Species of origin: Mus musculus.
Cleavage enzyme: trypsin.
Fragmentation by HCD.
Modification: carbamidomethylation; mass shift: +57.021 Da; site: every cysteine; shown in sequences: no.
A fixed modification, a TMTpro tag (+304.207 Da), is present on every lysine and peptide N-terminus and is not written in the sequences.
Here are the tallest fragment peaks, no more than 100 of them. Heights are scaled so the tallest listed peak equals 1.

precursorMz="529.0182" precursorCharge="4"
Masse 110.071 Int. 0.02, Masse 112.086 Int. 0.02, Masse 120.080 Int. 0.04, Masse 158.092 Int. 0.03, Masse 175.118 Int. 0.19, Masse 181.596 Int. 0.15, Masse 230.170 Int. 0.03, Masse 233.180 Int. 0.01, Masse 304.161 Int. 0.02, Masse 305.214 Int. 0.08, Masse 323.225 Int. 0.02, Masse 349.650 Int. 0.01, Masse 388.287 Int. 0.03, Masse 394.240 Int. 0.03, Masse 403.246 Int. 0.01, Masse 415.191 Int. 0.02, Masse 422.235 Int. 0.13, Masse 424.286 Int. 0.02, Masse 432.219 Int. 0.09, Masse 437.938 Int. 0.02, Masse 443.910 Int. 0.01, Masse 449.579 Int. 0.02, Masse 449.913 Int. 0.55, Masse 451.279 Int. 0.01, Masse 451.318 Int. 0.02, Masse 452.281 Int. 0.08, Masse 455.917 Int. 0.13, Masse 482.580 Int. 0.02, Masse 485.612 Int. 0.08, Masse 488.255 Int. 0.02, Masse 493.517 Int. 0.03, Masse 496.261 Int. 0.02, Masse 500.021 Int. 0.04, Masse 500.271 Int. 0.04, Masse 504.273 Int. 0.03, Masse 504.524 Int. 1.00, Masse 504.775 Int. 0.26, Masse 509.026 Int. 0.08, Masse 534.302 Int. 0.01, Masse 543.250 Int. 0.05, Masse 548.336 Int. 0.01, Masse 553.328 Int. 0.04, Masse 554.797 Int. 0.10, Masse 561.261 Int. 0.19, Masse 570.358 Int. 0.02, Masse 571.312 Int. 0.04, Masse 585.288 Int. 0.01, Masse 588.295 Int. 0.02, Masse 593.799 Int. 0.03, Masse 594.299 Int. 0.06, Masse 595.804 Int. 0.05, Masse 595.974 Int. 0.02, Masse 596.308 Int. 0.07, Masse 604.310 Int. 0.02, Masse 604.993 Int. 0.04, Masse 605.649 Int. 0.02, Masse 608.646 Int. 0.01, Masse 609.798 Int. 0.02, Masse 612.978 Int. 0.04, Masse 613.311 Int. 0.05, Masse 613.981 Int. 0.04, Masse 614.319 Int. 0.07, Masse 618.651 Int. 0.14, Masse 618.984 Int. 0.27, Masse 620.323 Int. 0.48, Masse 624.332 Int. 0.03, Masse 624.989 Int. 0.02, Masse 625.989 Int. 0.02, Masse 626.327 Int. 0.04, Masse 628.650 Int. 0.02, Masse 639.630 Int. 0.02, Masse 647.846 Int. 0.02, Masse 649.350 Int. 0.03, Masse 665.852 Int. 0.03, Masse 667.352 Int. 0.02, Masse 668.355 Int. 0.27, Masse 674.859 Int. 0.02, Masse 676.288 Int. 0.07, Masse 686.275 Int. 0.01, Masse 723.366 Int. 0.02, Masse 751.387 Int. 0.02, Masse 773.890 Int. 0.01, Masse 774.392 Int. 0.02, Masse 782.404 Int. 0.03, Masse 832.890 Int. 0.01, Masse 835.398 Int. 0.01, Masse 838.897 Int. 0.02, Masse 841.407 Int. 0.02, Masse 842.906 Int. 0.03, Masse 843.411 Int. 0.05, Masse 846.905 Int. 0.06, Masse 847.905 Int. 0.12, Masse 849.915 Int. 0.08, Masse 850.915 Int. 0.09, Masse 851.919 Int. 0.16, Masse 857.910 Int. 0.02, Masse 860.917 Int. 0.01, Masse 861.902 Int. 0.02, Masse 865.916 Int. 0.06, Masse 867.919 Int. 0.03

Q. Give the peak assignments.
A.
175.12 y1 +R
304.16 y2 +E
432.22 y3 +Q
561.26 y4 +E
676.29 y5 +D
554.80 y6++ +K
422.24 y7+++ +R
452.28 b1 +F
553.33 b2 +T
668.36 b3 +D
158.09 y1-NH3
415.19 y3-NH3
543.25 y4-H2O
624.33 y7-NH3++
782.40 y10-H3PO4++
751.39 b4-H3PO4
424.29 a1
504.52 precursor-H3PO4++++
112.09 immonium R-NH3
120.08 immonium F
305.21 tag ion
504.78 precursor-H3PO4++++ iso1

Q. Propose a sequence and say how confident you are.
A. FTDT(ph)RKDEQER
Probability: 0.98
Alternatives: -